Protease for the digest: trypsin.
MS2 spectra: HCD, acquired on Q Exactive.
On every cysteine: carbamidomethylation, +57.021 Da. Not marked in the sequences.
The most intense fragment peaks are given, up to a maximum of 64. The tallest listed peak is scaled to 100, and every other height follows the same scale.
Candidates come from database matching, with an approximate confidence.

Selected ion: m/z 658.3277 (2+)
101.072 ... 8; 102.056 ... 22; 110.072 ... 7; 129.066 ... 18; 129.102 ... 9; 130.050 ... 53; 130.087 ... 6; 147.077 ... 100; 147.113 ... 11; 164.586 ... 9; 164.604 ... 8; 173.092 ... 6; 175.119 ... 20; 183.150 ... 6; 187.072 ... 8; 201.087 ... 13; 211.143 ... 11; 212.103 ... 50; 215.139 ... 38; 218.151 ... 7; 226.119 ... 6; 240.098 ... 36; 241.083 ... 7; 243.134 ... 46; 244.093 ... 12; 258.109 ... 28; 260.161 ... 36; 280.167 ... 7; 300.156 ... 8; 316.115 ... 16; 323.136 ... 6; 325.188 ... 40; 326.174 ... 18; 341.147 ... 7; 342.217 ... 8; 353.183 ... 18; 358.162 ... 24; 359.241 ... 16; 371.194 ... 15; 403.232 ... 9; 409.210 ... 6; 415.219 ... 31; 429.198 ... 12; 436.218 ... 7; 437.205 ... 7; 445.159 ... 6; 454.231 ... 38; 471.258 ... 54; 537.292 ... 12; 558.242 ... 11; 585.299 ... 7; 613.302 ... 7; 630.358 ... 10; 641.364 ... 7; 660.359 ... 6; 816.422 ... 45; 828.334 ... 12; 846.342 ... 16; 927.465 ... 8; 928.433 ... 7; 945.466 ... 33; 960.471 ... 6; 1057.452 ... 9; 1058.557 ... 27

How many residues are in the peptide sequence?
Peptide length = 12 residues.

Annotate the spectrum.
147.113: y1 +K, 218.151: y2 +A, 403.232: y4 +NA, 630.358: y6 +NL, 816.422: y8 +GE, 945.466: y9 +E, 1058.557: y10 +L, 258.109: b2 +EQ, 371.194: b3 +L, 129.102: y1-H2O, 130.087: y1-NH3, 928.433: y9-NH3, 585.299: y11-NH3^2, 240.098: b2-H2O, 241.083: b2-NH3, 353.183: b3-H2O, 102.056: a1, 300.156: int(LEG), 316.115: int(EGE), 429.198: int(LEGE), 101.072: immonium Q

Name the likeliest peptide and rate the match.
EQLEGENLNAAK - 99%

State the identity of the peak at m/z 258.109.
The ion b2 gives the peak at m/z 258.109; it corresponds to the first 2 residues (EQ), charge 1+.

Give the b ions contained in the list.
b2 and b3.